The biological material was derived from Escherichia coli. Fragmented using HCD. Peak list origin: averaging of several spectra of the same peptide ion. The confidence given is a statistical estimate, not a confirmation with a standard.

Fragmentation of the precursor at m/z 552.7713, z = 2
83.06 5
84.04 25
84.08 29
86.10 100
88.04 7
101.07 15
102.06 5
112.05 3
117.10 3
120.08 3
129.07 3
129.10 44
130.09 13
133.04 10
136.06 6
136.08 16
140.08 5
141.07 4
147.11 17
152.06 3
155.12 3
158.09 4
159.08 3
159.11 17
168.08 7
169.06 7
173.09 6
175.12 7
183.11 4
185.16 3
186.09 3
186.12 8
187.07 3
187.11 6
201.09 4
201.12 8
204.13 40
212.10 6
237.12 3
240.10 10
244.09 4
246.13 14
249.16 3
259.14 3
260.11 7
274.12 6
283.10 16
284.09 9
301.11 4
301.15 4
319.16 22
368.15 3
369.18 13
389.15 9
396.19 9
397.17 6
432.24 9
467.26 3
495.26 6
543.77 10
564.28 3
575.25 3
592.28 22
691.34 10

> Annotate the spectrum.
- y1+, 147.11
- y2+, 204.13
- y3+, 319.16
- y4+, 432.24
- y5+, 592.28
- y6+, 691.34
- b2+, 186.09
- b3+, 301.11
- y1-H2O+, 129.10
- y1-NH3+, 130.09
- y2-H2O+, 186.12
- y2-NH3+, 187.11
- y3-H2O+, 301.15
- y5-NH3+, 575.25
- b2-H2O+, 168.08
- b2-NH3+, 169.06
- b3-H2O+, 283.10
- b3-NH3+, 284.09
- b4-H2O+, 396.19
- b4-NH3+, 397.17
- b5-H2O+, 495.26
- a1+, 101.07
- a2+, 158.09
- prec-H2O++, 543.77
- int. C(cam)L-CO, 246.13
- int. VC(cam), 260.11
- int. C(cam)L, 274.12
- int. C(cam)LD, 389.15
- imm(Q-NH3), 84.04
- imm(K-NH3), 84.08
- imm(L/I), 86.10
- imm(D), 88.04
- imm(C(cam)), 133.04

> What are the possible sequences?
QGDLVC(cam)LDGK
Confidence: 99%